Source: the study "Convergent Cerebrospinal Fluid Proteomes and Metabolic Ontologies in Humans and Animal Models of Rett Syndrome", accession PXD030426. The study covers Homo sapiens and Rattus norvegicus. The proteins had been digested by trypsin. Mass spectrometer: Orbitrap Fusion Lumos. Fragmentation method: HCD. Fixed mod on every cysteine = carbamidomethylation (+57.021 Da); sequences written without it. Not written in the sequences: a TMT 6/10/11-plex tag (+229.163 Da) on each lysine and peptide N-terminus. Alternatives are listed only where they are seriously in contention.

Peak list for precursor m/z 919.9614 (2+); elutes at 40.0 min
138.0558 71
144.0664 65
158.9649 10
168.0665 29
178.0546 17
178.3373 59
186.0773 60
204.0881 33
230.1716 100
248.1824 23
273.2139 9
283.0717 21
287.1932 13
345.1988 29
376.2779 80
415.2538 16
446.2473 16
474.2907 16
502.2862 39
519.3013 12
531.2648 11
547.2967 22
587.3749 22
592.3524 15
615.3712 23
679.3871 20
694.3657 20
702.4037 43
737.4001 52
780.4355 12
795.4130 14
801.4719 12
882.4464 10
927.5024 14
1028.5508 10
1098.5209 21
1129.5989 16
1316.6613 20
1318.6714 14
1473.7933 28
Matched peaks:
376.2779  y1+
592.3524  y3+
679.3871  y4+
780.4355  y5+
927.5024  y6+
1028.5508  y7+
1129.5989  y8+
345.1988  b1+
446.2473  b2+
547.2967  b3+
694.3657  b4+
795.4130  b5+
882.4464  b6+
1098.5209  b8+
519.3013  a3+
138.0558  oxonium HexNAc fragment
144.0664  oxonium HexNAc fragment
168.0665  oxonium HexNAc-2H2O
186.0773  oxonium HexNAc-H2O
204.0881  oxonium HexNAc
737.4001  Y0++
1473.7933  Y0+
230.1716  cleaved tag
Interpretation: DTTFTSTDK + O-linked sugar of composition HexNAc1Hex1 (+365.132 Da) (site open)
Assignment confidence: 90%
Lower-ranked matches: none